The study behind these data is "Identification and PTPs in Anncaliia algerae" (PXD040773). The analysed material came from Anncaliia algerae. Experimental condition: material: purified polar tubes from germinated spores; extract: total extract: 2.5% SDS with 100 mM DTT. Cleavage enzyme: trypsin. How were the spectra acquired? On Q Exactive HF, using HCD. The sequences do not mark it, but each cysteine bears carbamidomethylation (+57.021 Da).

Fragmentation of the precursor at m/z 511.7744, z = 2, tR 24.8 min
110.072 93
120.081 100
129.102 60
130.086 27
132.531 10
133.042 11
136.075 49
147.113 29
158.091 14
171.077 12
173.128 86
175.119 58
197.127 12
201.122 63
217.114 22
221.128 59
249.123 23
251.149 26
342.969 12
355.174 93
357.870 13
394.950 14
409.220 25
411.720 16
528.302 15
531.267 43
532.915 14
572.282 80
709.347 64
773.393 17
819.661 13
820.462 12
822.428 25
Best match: SLLHYFSR - firm, 98%
Modified residues: none; Chemical formula: C48H71N13O12; Error: -0.3 ppm; Intensity explained: 65%; Bonds covered: 5 of 7; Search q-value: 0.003; From protein: Ribosomal protein S9 (H312_00476, A0A059F4S4); Taxon: Anncaliia algerae; Order taken from the database: S1-L2, F6-S7
Annotation:
ion	m/z
H immonium	110.072
F immonium	120.081
Y immonium	136.075
y1-NH3	158.091
a2	173.128
y1	175.119
b2	201.122
internal LH	251.149
y5++	355.174
y3	409.220
y6++	411.720
y4	572.282
y5	709.347
y6	822.428